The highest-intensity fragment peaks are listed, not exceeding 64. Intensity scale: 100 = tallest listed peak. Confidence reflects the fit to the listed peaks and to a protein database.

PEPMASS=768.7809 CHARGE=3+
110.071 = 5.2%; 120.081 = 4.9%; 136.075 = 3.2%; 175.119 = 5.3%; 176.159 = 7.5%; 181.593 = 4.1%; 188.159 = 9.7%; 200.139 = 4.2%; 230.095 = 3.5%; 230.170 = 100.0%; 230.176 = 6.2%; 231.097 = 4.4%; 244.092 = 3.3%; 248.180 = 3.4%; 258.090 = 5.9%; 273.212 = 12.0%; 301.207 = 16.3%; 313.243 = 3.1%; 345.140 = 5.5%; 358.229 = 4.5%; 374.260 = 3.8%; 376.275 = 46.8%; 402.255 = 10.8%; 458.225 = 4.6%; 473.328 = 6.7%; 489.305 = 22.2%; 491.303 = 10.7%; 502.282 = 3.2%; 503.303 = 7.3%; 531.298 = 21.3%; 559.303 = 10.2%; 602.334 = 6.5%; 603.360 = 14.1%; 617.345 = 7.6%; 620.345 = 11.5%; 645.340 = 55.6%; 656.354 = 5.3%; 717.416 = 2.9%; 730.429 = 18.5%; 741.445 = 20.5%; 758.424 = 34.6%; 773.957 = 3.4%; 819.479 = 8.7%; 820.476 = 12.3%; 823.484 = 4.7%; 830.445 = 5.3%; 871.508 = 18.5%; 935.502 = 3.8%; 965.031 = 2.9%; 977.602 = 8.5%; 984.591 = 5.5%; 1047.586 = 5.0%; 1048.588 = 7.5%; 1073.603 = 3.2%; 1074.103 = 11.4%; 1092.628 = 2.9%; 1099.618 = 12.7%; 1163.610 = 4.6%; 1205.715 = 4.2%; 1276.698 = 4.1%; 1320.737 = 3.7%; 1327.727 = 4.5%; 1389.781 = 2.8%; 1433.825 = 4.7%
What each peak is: y1 376.275 | y2 491.303 | y3 620.345 | y4 977.602 | y4²⁺ 489.305 | y5 1092.628 | y6 1205.715 | y6²⁺ 603.360 | y7 1320.737 | y8 1433.825 | y8²⁺ 717.416 | y9²⁺ 773.957 | b1 301.207 | b2 402.255 | b3 531.298 | b4 645.340 | b5 758.424 | b6 871.508 | b7 984.591 | b8 1099.618 | b10 1327.727 | b13²⁺ 965.031 | y3-H2O 602.334 | a1 273.212 | a2 374.260 | a3 503.303 | a4 617.345 | a5 730.429 | internal TE 231.097 | internal EN 244.092 | internal TEN 345.140 | internal TENI 458.225 | tag ion 230.170
Top candidate: (tmt)-ATENIIIDLDK(tmt)EDK(tmt), firm
Formula: C93[13C]12H177N20[15N]3O33; Theoretical neutral mass: 2303.3193 Da; Precursor mass error: +0.7 ppm; Bond coverage: 13 of 13

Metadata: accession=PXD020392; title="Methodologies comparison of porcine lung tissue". Organism of origin: Sus scrofa domesticus. Sample conditions: material: lung tissue; tmt mix: control and hydrogen sulfide inhalation lung samples; fraction: fraction 4. Protein cleavage by trypsin. The spectra come from Orbitrap Fusion Lumos, and fragmentation was by HCD.